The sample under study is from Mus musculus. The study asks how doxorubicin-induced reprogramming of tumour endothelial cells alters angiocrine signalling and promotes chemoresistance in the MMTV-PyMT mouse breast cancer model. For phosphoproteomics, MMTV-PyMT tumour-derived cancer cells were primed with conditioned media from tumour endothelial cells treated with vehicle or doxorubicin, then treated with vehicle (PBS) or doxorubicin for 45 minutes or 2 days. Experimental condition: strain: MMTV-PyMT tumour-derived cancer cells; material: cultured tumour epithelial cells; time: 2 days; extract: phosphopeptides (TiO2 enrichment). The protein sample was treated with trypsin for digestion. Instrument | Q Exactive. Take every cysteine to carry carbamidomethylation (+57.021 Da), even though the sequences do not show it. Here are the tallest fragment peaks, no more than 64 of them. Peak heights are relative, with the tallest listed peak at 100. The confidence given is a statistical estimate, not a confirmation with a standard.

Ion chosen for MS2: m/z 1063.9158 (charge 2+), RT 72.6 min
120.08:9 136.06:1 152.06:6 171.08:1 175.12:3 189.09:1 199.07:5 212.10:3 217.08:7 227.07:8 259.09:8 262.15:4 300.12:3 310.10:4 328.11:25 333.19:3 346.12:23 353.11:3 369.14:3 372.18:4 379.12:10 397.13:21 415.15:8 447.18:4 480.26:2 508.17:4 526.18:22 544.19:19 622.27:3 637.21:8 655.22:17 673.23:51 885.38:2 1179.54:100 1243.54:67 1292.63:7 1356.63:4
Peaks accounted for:
y10-CH4SO	1179.54
y10	1243.54
b6-H3PO4	673.23
b3-H2O	328.11
b3	346.12
b5-H3PO4	544.19
F immonium	120.08
b2-H2O	227.07
int(EE)	259.09
b4-H3PO4	415.15
y11-CH4SO	1292.63
a2	217.08
y11	1356.63
y2	262.15
int(EEI)	372.18
y1	175.12
y3	333.19
int(PN)	212.10
y10(2+)	622.27
y7	885.38
y4	480.26
Proposed peptide: [Acetyl]-SDTS[Phospho]EEIPNFEEM[Oxidation]FASR
Reliability: 0.75
Also possible: [Acetyl]-S[Phospho]DTSEEIPNFEEM[Oxidation]FASR, 0.20
Protein's organism: Mus musculus